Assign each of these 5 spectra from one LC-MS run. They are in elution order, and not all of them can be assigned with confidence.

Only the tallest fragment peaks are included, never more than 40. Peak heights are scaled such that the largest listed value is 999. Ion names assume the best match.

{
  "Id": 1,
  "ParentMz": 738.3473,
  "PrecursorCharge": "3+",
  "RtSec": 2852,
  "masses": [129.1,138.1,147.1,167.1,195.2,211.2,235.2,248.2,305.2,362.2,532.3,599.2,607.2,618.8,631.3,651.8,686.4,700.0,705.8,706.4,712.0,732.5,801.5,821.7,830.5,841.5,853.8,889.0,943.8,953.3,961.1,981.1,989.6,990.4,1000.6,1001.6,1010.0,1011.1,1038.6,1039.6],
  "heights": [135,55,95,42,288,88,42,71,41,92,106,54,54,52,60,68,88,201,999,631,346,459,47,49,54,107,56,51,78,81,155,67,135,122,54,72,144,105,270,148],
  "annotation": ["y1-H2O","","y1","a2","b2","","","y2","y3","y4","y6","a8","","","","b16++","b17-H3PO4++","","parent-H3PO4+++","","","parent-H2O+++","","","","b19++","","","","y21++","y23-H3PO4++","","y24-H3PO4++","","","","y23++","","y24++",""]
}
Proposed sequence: HGGGGGGFGGGGFGSRS(+79.97)LVGLGGTK
Probability correct: 65%
Lower-ranked matches: HGGGGGGFGGGGFGS(+79.97)RSLVGLGGTK, probability 25%
From protein: Keratin, type II cytoskeletal 2 epidermal (KRT2, P35908)
Neutral mass: 2212.020 Da

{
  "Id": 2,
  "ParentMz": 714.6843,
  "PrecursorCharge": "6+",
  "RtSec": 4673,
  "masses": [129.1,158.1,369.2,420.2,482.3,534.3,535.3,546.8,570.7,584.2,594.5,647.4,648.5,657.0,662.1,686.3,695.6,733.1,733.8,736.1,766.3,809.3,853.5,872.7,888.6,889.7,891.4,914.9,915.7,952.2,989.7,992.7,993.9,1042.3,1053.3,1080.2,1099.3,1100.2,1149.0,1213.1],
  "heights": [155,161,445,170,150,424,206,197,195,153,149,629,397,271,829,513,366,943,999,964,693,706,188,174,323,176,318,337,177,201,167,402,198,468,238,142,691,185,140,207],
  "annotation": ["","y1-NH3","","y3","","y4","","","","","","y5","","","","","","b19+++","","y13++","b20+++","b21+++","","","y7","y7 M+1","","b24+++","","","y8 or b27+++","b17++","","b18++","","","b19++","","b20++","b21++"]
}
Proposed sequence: KNHEEEMRDLQNVSTGDVNVEMNAAPGVDLTQLLNNMR selected as M+1
Probability correct: 55%
Lower-ranked matches: KNHEEEMRDLQN(+0.98)VSTGDVNVEMNAAPGVDLTQLLNNMR, probability 10%; KN(+0.98)HEEEMRDLQNVSTGDVNVEMNAAPGVDLTQLLNNMR, probability 10%
Neutral mass: 4282.062 Da (M+1 peak)

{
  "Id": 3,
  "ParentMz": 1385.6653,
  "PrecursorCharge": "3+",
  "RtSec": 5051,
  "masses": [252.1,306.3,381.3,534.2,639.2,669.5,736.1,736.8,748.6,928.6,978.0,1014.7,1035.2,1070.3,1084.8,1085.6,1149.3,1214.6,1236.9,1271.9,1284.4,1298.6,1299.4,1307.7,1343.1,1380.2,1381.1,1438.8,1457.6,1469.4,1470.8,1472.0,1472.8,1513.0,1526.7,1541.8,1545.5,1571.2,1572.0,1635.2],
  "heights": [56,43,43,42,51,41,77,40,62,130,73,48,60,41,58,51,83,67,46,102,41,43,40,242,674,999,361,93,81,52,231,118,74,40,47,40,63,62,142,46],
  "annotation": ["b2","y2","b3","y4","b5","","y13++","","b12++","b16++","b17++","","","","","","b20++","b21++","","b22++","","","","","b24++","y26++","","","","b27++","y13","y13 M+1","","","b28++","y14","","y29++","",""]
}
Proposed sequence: NHEEEMKDLRNVSTGDVNVEMNAAPGVDLTQLLNNMR selected as M+1
Probability correct: 55%
Lower-ranked matches: NHEEEMKDLRNVSTGDVNVEMN(+0.98)AAPGVDLTQLLNNMR, probability 20%; NHEEEMKDLRNVSTGDVN(+0.98)VEMNAAPGVDLTQLLNNMR, probability 20%; NHEEEMKDLRN(+0.98)VSTGDVNVEMNAAPGVDLTQLLNNMR, probability 5%
From protein: Keratin, type I cytoskeletal 10 (KRT10, P13645)
Neutral mass: 4153.974 Da (M+1 peak)

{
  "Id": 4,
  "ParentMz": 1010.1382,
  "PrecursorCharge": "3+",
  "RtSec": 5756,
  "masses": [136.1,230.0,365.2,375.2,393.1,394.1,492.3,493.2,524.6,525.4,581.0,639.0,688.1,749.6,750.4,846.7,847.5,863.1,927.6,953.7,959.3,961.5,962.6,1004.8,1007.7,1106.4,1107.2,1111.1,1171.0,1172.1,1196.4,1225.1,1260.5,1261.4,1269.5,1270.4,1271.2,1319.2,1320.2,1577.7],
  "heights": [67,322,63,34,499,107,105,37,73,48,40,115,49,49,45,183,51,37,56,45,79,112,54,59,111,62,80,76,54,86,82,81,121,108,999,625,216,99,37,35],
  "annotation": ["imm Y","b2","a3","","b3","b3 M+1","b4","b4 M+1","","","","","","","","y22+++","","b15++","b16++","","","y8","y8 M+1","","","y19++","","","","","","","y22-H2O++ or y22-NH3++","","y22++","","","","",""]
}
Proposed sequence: DNYVPEVSALDQEIIEVDPDTKEMLK, carrying a calcium ion in place of two protons (+37.947 Da) at an undetermined site
Probability correct: 40%
Neutral mass: 3027.393 Da

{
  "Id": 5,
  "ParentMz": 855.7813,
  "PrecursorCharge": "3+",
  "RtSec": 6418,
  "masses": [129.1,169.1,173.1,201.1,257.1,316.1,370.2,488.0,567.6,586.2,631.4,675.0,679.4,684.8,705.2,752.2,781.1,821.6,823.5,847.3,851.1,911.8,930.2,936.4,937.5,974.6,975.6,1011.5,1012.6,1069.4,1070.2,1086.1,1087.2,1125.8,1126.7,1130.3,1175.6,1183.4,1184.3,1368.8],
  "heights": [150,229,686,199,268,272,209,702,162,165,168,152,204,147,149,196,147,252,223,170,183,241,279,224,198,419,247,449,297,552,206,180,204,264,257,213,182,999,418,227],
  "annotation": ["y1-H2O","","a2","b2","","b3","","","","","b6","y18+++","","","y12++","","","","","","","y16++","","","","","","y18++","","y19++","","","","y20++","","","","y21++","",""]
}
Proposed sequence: SLDLDSIIAEVKAQYEDIAQ(+0.98)KSK
Probability correct: 60%
Lower-ranked matches: SLDLDSIIAEVKAQ(+0.98)YEDIAQKSK, probability 15%
Neutral mass: 2564.322 Da

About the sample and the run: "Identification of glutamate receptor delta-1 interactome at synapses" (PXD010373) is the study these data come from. The sample was obtained from Mus musculus. Sample conditions: strain: Swiss; material: brain synaptic membrane fraction; time: postnatal day 15; extract: immunoprecipitation, on-bead tryptic digest. Cleavage enzyme: trypsin. The peptide ions were fragmented by HCD; the mass spectrometer was Orbitrap Fusion Lumos. Fragments were measured at unit resolution, so match them within 0.5 m/z.